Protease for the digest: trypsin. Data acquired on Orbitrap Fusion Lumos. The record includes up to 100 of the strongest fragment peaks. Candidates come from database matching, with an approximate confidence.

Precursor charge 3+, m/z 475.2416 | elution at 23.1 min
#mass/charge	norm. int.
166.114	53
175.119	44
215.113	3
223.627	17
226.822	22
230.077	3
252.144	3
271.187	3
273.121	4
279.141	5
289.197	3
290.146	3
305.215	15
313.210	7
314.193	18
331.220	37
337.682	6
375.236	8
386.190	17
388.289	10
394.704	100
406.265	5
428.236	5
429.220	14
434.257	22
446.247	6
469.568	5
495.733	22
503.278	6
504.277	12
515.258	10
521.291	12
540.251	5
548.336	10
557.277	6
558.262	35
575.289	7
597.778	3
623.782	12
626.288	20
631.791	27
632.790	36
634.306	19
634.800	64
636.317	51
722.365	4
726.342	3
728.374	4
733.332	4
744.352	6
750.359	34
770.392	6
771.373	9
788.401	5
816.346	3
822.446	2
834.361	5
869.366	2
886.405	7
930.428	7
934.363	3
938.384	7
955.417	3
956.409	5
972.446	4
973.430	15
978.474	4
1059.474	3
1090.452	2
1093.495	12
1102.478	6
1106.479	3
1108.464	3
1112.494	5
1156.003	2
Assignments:
- 175.119: y1
- 331.220: y2
- 166.114: y2++
- 446.247: y3
- 223.627: y3++
- 575.289: y4
- 337.682: y5++
- 788.401: y6
- 394.704: y6++
- 495.733: y8++
- 434.257: b1
- 521.291: b2
- 636.317: b3
- 750.359: b4
- 978.474: b6
- 1093.495: b7
- 313.210: y2-H2O
- 314.193: y2-NH3
- 428.236: y3-H2O
- 429.220: y3-NH3
- 215.113: y3-NH3++
- 557.277: y4-H2O
- 558.262: y4-NH3
- 279.141: y4-H2O++
- 770.392: y6-H2O
- 771.373: y6-NH3
- 386.190: y6-NH3++
- 886.405: y7-NH3
- 972.446: y8-H2O
- 973.430: y8-NH3
- 503.278: b2-H2O
- 733.332: b4-NH3
- 406.265: a1
- 722.365: a4
- 469.568: prec-NH3+++
- 230.077: internal DN
- 305.215: intact tag
Putative peptide: (+304.21)-ESDNVEDRR 0.99
Modified residues: a TMTpro tag on the N-terminus
Formula: C50[13C]7H95N17[15N]2O23
Calculated mass: 1422.7024 Da
Mass error: +0.4 ppm
Bonds covered: 8 of 8
Order not shown by the fragments: none